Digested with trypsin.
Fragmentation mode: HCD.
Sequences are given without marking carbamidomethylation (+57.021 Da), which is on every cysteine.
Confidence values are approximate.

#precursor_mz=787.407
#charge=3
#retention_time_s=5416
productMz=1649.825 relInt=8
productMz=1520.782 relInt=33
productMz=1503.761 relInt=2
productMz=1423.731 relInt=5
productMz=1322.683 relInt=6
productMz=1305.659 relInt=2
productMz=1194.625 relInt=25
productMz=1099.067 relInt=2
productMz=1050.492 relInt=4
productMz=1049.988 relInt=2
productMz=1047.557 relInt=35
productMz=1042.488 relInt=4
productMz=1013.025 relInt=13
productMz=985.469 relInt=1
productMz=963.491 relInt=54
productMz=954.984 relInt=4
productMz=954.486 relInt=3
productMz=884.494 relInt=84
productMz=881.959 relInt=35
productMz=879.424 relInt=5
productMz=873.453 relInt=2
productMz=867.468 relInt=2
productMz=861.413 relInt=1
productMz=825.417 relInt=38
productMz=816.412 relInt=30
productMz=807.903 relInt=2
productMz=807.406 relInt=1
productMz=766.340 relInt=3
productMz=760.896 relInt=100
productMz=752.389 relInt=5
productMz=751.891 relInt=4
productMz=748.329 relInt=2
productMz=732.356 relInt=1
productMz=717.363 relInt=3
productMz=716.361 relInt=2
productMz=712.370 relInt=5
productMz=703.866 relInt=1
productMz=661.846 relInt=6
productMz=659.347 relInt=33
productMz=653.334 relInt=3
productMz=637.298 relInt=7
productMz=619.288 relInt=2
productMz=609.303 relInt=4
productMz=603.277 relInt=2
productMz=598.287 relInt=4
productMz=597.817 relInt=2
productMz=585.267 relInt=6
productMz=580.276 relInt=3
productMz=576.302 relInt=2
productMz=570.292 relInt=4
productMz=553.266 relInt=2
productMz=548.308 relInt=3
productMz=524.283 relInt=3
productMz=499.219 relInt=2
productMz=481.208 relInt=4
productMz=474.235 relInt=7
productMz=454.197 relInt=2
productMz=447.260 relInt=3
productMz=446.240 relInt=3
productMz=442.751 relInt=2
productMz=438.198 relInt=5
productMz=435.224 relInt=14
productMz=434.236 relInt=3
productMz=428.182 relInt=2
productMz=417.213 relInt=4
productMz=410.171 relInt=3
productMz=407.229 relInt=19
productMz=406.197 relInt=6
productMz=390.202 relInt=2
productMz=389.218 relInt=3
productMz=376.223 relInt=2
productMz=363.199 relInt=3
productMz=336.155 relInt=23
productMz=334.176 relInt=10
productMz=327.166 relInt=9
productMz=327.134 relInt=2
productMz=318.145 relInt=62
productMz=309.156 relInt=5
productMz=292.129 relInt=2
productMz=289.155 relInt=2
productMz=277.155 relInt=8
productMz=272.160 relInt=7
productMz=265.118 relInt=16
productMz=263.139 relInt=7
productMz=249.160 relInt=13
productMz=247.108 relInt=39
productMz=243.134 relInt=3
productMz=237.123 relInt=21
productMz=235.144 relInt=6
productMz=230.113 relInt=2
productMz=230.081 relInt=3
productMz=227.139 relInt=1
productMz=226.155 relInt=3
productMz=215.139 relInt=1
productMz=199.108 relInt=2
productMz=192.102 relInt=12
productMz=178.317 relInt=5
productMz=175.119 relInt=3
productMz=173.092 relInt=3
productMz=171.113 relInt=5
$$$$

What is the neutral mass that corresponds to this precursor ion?
2359.199 Da, calculated as (m/z − 1.00728) × 3.

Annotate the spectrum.
175.119 is y1+ +R; 363.199 is y3+ +TS; 434.236 is y4+ +A; 659.347 is y6+ +PQ; 884.494 is y8+ +PK; 442.751 is y8++; 1047.557 is y9+ +Y; 524.283 is y9++; 1194.625 is y10+ +F; 597.817 is y10++; 1322.683 is y11+ +Q; 661.846 is y11++; 1423.731 is y12+ +T; 712.370 is y12++; 1520.782 is y13+ +P; 760.896 is y13++; 1649.825 is y14+ +E; 825.417 is y14++; 881.959 is y15++ +I; 963.491 is y16++ +Y; 1013.025 is y17++ +V; 1099.067 is y19++ +TA; 265.118 is b2+ +YT; 336.155 is b3+ +A; 435.224 is b4+ +V; 598.287 is b5+ +Y; 867.468 is y8-NH3+; 1305.659 is y11-NH3+; 653.334 is y11-NH3++; 1503.761 is y13-NH3+; 751.891 is y13-H2O++; 752.389 is y13-NH3++; 816.412 is y14-H2O++; 873.453 is y15-NH3++; 954.486 is y16-H2O++; 247.108 is b2-H2O+; 318.145 is b3-H2O+; 417.213 is b4-H2O+; 580.276 is b5-H2O+; 954.984 is b16-H2O++; 237.123 is a2+; 407.229 is a4+; 570.292 is a5+; 171.113 is internal-AV; 173.092 is internal-TA; 199.108 is internal-PT; 215.139 is internal-IE-CO; 226.155 is internal-PK; 230.113 is internal-TQ; 235.144 is internal-VY-CO; 243.134 is internal-IE; 249.160 is internal-YI-CO; 263.139 is internal-VY; 272.160 is internal-TAV; 277.155 is internal-YI; 309.156 is internal-PTQ-H2O; 327.166 is internal-PTQ; 334.176 is internal-AVY; 376.223 is internal-VYI; 389.218 is internal-YPK; 406.197 is internal-YIE; 447.260 is internal-AVYI; 474.235 is internal-PTQF; 637.298 is internal-PTQFY

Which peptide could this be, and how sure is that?
1. YTAVYIEPTQFYPKPQATSR (0.90)

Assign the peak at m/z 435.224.
The ion b4+ accounts for m/z 435.224: the first 4 residues (YTAV), charge 1+.